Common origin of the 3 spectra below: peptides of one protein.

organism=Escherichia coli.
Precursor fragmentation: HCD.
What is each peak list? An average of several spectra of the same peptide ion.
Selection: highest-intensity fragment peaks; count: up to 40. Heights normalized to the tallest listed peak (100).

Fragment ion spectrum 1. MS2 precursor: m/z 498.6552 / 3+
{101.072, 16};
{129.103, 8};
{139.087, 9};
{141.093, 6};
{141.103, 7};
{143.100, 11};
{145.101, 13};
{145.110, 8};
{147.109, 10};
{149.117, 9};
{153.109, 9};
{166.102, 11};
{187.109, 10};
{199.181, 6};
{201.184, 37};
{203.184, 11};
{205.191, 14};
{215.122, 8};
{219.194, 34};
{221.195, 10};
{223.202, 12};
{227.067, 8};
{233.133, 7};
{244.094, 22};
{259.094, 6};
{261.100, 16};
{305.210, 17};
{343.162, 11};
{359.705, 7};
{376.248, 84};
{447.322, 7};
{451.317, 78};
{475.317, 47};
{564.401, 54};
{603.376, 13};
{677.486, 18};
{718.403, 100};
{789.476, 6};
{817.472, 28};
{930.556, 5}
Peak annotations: 451.317: y1 +K(itraq8); 564.401: y2 +L; 677.486: y3 +I; 376.248: b1 +(itraq8)-A; 475.317: b2 +V; 603.376: b3 +Q; 718.403: b4 +D; 817.472: b5 +V; 930.556: b6 +I; 447.322: a2; 789.476: a5; 244.094: internal QD; 343.162: internal VQD; 101.072: imm(Q); 305.210: whole tag
Top hit: (itraq8)-AVQDVILK(itraq8) 99%

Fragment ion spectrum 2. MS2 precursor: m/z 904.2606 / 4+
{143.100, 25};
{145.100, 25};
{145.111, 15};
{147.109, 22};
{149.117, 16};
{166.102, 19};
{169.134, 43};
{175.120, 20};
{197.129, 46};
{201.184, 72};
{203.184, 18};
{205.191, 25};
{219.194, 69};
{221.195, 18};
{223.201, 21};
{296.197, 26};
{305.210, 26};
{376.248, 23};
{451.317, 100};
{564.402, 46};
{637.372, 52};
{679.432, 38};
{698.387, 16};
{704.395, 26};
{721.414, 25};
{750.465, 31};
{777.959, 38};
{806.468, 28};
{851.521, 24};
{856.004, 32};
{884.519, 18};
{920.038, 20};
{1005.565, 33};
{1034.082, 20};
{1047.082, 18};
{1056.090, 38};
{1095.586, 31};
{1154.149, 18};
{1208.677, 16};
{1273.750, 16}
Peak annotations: 451.317: y1 +K(itraq8); 564.402: y2 +I; 679.432: y3 +D; 750.465: y4 +A; 851.521: y5 +T; 1095.586: y7 +DE; 1208.677: y8 +I; 376.248: b1 +(itraq8)-A; 1273.750: b7; 637.372: b7(2+); 721.414: b9(2+) +PA; 777.959: b10(2+) +I; 806.468: b11(2+) +G; 856.004: b12(2+) +V; 884.519: b13(2+) +G; 920.038: b14(2+) +A; 1005.565: b16(2+) +GN; 1056.090: b17(2+) +T; 1154.149: b19(2+) +PV; 1047.082: b17-18(2+); 169.134: internal PV-28; 197.129: internal PV; 296.197: internal PVV; 305.210: whole tag
Top hit: (itraq8)-AAYSSGK(itraq8)PAIGVGAGNTPVVIDETADIK(itraq8) 99%

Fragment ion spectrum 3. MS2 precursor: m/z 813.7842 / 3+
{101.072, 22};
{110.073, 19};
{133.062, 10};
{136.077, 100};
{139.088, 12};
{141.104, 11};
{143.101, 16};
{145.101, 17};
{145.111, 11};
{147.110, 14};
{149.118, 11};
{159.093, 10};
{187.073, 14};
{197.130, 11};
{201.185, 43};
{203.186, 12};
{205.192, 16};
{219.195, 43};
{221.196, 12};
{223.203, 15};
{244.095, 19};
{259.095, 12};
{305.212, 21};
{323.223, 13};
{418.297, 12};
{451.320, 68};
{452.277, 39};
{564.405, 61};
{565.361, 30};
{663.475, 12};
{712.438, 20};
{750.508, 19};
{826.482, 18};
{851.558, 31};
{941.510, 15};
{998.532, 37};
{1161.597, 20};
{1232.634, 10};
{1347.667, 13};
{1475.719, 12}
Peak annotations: 451.320: y1 +K(itraq8); 564.405: y2 +L; 663.475: y3 +V; 750.508: y4 +S; 851.558: y5 +T; 712.438: b3 +(itraq8)-FLF; 826.482: b4 +N; 941.510: b5 +N(deam); 998.532: b6 +G; 1161.597: b7 +Y; 1232.634: b8 +A; 1347.667: b9 +D; 1475.719: b10 +Q; 187.073: internal AD; 244.095: internal DQ; 101.072: imm(Q); 136.077: imm(Y); 305.212: whole tag
Top hit: (itraq8)-FLFNN(deam)GYADQITSVLK(itraq8) 99%

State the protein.
Bifunctional aldehyde-alcohol dehydrogenase AdhE (adhE, P0A9Q7).

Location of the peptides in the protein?
AAYSSGKPAIGVGAGNTPVVIDETADIK (201-228), AVQDVILK (281-288), FLFNNGYADQITSVLK (489-504).

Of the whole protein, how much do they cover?
Covered residues: 52/891 (6%).